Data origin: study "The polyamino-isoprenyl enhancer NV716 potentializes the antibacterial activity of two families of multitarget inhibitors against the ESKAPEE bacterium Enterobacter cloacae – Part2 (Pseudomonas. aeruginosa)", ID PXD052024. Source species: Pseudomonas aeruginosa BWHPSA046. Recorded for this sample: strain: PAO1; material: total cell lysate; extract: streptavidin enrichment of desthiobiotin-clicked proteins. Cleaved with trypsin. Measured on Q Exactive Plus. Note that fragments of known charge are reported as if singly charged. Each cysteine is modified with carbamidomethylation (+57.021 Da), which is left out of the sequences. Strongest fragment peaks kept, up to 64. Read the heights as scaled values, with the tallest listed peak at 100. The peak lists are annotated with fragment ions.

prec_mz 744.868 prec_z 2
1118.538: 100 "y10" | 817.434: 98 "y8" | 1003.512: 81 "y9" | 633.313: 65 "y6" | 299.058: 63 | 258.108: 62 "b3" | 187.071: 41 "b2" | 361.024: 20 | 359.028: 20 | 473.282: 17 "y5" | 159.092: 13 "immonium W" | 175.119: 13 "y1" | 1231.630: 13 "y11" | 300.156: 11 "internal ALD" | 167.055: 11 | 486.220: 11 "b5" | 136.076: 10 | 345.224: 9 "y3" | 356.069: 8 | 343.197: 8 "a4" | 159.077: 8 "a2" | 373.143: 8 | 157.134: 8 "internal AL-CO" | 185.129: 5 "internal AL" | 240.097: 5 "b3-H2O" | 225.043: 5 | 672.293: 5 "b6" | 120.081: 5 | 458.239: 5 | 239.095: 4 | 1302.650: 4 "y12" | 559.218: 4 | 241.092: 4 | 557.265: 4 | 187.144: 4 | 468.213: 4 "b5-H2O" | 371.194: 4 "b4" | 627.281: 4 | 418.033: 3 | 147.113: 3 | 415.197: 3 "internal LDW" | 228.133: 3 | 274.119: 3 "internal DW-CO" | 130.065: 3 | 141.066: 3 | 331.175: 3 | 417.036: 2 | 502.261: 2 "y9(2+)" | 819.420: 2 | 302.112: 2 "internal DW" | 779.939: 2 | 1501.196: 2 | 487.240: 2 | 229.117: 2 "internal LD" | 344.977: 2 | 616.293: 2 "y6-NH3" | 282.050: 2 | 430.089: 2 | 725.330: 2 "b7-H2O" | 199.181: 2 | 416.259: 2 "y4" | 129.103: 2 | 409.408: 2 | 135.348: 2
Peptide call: GEALDWAICGAGLR [99%]
PTMs: only the fixed ones
Chemical formula: C64H101N19O20S
Matched intensity: 73%
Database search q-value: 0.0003
Order not shown by the fragments: G1-E2, A7-I8, G12-L13